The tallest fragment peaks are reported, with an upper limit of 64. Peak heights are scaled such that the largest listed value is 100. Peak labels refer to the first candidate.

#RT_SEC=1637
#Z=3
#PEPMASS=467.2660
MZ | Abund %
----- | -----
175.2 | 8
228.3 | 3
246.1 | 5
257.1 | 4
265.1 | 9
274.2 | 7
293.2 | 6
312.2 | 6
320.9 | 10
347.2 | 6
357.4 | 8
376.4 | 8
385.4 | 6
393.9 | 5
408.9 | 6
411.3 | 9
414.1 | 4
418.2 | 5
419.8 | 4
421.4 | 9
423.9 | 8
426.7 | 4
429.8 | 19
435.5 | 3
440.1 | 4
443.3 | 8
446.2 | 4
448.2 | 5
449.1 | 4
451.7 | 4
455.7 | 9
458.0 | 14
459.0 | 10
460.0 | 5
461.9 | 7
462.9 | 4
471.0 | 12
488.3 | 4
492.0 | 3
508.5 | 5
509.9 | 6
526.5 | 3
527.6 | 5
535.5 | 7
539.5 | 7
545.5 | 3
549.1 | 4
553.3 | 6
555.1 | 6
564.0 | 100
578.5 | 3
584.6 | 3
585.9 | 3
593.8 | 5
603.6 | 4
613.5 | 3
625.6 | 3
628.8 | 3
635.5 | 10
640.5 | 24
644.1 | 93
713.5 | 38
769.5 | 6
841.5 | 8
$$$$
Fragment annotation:
175.2  y1 +R
488.3  y4 +NKA
713.5  y6 +PK
841.5  y7 +K
421.4  y7^2
471.0  y8^2 +V
564.0  y10^2 +GE
644.1  y11^2 +C(cam)
429.8  y11^3
274.2  b2 +LC(cam)
Likeliest peptide: LC(cam)GEVKPKNKAR (almost certain, 99%)
Mods: carbamidomethylation on C2 | Molecular formula: C59H106N20O17S | Calculated monoisotopic mass: 1398.7766 Da | Precursor error: -0.3 ppm | Explained intensity: 48% | Bonds covered: 7 of 11 | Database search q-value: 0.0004 | From protein: Kinesin-like protein KIF21A isoform X3 (KIF21A, A0ABM5GGF4) | Protein positions: 1143-1154 | Protein's organism: Pogona vitticeps | Observed mass: 1398.776 Da | Stretches of unproven order: G3-E4, P7-K8, N9-A11

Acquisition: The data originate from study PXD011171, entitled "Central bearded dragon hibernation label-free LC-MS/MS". Source organism: Pogona vitticeps. Digested with trypsin. Instrument of acquisition: Orbitrap Fusion Lumos. Expect fragment mass errors of up to 0.5 m/z.